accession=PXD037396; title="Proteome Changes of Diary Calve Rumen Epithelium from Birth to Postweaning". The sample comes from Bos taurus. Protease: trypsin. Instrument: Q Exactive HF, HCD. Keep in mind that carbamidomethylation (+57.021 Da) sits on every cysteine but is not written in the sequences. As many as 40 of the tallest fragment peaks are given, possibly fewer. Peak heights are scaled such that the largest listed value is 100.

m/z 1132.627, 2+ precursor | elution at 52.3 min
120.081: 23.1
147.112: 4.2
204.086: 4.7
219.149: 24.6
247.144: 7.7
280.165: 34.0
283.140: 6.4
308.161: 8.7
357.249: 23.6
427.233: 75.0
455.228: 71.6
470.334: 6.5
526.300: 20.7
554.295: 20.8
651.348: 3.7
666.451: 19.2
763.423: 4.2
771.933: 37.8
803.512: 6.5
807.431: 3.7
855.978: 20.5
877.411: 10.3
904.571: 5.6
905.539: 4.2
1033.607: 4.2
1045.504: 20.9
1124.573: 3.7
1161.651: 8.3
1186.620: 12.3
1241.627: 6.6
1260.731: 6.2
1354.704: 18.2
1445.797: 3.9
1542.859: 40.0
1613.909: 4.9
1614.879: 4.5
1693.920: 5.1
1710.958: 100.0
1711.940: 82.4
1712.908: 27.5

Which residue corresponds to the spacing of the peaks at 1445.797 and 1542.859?
Taking the difference yields 97.062, in agreement with proline (P), residue mass 97.053.

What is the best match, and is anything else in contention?
[-17.0265]-QPVFVPAPGQVQETHPVLPLK
Confidence in the match: 99%
Also possible: -

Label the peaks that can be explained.
147.11 → y1
357.25 → y3
470.33 → y4
666.45 → y6
803.51 → y7
904.57 → y8
1033.61 → y9
1161.65 → y10
1260.73 → y11
1445.80 → y13
1542.86 → y14
771.93 → y14²⁺
1613.91 → y15
1710.96 → y16
855.98 → y16²⁺
308.16 → b3
455.23 → b4
554.30 → b5
651.35 → b6
763.42 → y14-NH3²⁺
1693.92 → y16-NH3
280.17 → a3
427.23 → a4
526.30 → a5
219.15 → int. VF-CO
247.14 → int. VF
283.14 → int. PGQ
120.08 → imm(F)

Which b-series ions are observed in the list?
b3, b4, b5 and b6.

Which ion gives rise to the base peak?
The identity of the m/z 1710.958 peak is y16: the last 16 residues (PAPGQVQETHPVLPLK), charge 1+.